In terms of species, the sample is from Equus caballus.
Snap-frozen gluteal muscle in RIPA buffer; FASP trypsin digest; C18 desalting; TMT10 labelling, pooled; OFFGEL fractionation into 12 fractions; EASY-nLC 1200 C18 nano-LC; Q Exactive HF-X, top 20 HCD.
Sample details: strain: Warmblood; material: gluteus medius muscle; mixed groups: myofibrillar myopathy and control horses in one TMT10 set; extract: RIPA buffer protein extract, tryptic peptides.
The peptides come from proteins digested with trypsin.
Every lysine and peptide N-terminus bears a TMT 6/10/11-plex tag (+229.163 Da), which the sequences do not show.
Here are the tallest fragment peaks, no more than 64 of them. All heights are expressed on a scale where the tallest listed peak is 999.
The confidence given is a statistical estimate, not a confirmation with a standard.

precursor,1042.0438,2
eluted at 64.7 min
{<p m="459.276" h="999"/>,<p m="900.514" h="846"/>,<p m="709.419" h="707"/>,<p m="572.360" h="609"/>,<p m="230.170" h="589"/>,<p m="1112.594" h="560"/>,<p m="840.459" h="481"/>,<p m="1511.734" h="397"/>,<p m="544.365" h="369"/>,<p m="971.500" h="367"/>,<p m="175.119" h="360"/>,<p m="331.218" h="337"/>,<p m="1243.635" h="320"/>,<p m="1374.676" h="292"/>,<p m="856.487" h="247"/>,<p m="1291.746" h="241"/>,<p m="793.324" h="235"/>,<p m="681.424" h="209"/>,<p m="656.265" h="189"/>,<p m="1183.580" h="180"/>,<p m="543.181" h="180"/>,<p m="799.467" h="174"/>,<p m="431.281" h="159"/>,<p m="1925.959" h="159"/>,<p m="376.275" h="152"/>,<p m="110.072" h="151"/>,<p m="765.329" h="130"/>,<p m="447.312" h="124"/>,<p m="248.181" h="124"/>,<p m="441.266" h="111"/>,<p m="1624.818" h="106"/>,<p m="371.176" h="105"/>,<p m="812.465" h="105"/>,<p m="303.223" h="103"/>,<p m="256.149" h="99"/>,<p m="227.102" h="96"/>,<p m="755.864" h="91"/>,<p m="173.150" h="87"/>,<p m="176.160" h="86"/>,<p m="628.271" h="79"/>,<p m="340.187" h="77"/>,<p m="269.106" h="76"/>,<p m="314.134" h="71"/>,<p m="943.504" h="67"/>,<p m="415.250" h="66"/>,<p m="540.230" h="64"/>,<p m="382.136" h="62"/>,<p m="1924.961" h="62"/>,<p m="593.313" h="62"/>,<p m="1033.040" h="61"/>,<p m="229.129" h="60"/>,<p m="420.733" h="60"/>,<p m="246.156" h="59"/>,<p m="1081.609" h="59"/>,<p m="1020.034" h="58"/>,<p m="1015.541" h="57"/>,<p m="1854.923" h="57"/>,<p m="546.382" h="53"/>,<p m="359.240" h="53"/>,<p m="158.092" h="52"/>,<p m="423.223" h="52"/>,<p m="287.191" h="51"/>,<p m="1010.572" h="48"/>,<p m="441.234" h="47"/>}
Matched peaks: 175.119 y1, 246.156 y2, 359.240 y3, 799.467 y7, 900.514 y8, 1015.541 y9, 1112.594 y10, 1243.635 y11, 1374.676 y12, 1511.734 y13, 1624.818 y14, 331.218 b1, 459.276 b2, 572.360 b3, 709.419 b4, 840.459 b5, 971.500 b6, 1183.580 b8, 755.864 b11^2+, 158.092 y1-NH3, 229.129 y2-NH3, 441.266 b2-H2O, 303.223 a1, 431.281 a2, 544.365 a3, 681.424 a4, 812.465 a5, 943.504 a6, 1033.040 prec-H2O^2+, 227.102 int(PE), 269.106 int(HM), 314.134 int(PDT), 340.187 int(PEI), 441.234 int(TPEI), 540.230 int(PDTPE), 110.072 imm(H), 230.170 cleaved tag
Ranking:
1) TQIHMMPDTPEITLAR (0.99)
Modifications: only the fixed ones
Theoretical neutral mass: 2082.0805 Da
Intensity explained: 76%
Bond coverage: 13 of 15
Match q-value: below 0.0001
Protein: Nebulin (NEB, F6U1P4)
Residues: 3457-3472
Species: Equus caballus
Neutral mass: 2082.073 Da
Order taken from the database: P10-E11, I12-T13